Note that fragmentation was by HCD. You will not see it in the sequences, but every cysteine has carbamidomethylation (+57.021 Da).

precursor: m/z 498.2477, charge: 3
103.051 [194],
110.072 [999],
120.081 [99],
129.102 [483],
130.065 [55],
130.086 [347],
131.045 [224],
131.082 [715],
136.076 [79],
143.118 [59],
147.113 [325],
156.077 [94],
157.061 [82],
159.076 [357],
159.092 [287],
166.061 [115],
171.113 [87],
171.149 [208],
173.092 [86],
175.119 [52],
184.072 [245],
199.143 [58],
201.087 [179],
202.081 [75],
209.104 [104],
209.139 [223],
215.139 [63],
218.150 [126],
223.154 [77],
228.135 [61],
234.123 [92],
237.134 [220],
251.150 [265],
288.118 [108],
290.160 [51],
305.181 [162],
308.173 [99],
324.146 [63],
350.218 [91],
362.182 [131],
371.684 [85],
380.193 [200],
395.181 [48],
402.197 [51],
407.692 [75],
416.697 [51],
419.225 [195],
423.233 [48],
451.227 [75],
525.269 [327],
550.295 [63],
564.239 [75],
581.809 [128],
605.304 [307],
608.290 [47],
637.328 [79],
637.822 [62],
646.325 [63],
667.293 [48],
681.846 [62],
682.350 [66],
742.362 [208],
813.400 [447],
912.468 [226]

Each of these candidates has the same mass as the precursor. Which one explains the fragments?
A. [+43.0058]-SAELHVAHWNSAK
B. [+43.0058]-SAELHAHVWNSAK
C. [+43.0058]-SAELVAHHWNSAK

[+43.0058]-SAELHVAHWNSAK, labeled A. Count the b and y ions that match: 15 for A, 13 for B and 13 for C.

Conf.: confident
What each peak is: 110.072 H immonium | 131.082 internal SA-CO | 129.102 y1-H2O | 813.400 y7 | 159.076 internal SA | 130.086 y1-NH3 | 525.269 y9++ | 147.113 y1 | 605.304 y5 | 159.092 W immonium | 251.150 internal LH | 184.072 b2-H2O | 912.468 y8 | 131.045 b1 | 209.139 internal HV-CO | 237.134 internal HV | 742.362 y6 | 380.193 internal ELH | 419.225 y4 | 103.051 a1 | 201.087 internal AE | 305.181 y3 | 362.182 internal ELH-H2O | 581.809 y10++ | 218.150 y2 | 209.104 internal AH | 308.173 internal HVA | 350.218 internal LHV | 171.113 internal VA | 173.092 internal AE-CO | 371.684 y6++ | 637.328 y11-H2O++ | 223.154 internal LH-CO | 451.227 internal AELH | 202.081 b2 | 682.350 y12++ 13C | 324.146 internal HW | 646.325 y11++ | 681.846 y12++ | 637.822 y11-NH3++ | 143.118 internal VA-CO | 402.197 y4-NH3 | 395.181 internal AHW